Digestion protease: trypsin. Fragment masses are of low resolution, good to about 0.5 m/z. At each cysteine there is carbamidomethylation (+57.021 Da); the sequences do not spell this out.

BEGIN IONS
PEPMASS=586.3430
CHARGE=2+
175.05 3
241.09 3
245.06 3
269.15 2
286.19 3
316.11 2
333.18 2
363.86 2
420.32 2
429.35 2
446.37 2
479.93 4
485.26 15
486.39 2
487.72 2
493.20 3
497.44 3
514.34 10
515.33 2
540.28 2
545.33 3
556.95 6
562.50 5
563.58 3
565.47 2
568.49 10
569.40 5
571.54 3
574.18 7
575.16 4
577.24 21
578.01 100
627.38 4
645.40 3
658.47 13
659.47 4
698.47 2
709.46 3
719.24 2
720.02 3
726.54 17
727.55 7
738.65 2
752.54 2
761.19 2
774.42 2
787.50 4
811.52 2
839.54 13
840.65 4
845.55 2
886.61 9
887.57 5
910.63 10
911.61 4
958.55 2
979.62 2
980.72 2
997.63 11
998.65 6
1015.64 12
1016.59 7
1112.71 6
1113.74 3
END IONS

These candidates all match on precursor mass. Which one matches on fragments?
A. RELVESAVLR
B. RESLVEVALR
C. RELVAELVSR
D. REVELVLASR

D = REVELVLASR.

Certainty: almost certain, 99%
Peak annotations:
175.05 y1
269.15 b2-NH3
286.19 b2
429.35 y4-NH3
446.37 y4
514.34 b4
515.33 b4 13C
545.33 y5
577.24 prec-H2O++
627.38 b5
658.47 y6
659.47 y6 13C
709.46 b6-NH3
726.54 b6
727.55 b6 13C
787.50 y7
839.54 b7
840.65 b7 13C
886.61 y8
887.57 y8 13C
910.63 b8
911.61 b8 13C
979.62 b9-H2O
997.63 b9
1015.64 y9
1016.59 y9 13C